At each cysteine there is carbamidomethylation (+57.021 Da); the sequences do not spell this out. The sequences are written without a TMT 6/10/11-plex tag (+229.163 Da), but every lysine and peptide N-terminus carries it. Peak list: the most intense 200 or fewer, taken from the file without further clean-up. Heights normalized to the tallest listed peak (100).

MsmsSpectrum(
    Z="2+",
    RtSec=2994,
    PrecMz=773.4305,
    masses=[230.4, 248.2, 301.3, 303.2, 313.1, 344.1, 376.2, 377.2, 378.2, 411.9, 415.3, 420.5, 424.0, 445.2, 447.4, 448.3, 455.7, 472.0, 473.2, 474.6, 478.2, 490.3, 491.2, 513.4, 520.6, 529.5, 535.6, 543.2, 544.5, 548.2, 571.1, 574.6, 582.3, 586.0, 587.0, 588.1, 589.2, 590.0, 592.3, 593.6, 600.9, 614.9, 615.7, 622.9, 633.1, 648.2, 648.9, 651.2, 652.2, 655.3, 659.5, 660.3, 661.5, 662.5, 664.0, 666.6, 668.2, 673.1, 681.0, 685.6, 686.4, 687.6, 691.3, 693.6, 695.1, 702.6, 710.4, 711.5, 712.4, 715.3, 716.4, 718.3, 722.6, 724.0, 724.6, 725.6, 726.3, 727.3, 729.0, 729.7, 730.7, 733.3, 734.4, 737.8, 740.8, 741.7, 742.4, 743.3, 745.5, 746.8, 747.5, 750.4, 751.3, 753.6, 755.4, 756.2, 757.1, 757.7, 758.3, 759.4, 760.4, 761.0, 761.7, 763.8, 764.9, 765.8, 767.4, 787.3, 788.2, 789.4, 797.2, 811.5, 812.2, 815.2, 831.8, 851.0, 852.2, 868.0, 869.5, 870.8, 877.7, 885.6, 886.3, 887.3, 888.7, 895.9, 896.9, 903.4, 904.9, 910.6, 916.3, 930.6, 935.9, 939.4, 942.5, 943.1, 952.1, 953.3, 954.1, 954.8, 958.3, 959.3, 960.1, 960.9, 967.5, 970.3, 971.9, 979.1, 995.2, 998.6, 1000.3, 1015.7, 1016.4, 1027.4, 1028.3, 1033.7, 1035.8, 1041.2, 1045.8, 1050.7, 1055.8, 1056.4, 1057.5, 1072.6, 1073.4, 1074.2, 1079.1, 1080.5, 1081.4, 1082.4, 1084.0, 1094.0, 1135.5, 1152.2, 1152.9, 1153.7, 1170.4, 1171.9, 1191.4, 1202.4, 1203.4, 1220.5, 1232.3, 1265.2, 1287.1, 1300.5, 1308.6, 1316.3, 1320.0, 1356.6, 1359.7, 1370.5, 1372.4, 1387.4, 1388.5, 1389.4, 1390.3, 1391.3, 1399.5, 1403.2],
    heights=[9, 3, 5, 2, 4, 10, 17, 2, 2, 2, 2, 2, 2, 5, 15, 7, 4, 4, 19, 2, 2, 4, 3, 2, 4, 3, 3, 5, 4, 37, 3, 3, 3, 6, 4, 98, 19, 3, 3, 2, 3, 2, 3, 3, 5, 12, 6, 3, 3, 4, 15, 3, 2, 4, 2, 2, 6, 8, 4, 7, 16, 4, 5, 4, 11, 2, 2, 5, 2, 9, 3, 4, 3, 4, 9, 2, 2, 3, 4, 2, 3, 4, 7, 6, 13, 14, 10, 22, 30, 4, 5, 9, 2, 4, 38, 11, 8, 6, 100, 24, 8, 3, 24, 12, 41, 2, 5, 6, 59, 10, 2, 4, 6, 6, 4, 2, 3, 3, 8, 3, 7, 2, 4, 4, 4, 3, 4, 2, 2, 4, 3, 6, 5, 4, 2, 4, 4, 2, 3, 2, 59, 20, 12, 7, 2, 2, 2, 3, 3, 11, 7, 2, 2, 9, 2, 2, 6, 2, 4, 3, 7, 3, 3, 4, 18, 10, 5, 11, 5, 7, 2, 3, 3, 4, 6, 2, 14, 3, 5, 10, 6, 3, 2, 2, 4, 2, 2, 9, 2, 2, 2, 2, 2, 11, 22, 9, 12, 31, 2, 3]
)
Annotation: 344.1 = b1, 376.2 = y1, 377.2 = y1 isotope, 447.4 = y2, 473.2 = b2, 548.2 = y3, 571.1 = b3-NH3, 588.1 = b3, 589.2 = b3 isotope, 758.3 = y5, 759.4 = y5 isotope, 788.2 = b5, 887.3 = y6, 958.3 = y7, 959.3 = y7 isotope, 1073.4 = y8, 1074.2 = y8 isotope, 1082.4 = b8-NH3, 1170.4 = b9, 1202.4 = y9, 1203.4 = y9 isotope
Interpretation: NEDAEPITAK, 99%
Theoretical neutral mass: 1544.8452 Da
Bonds covered: 8 of 9
Organism: Mus musculus
Precursor neutral mass: 1544.846 Da
Residues the ladder does not order: P6-I7

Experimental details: The study's record names Homo sapiens and Mus musculus. Proteins were subjected to digestion with trypsin. Peptides were fragmented with CID. Expect fragment mass errors of up to 0.5 m/z.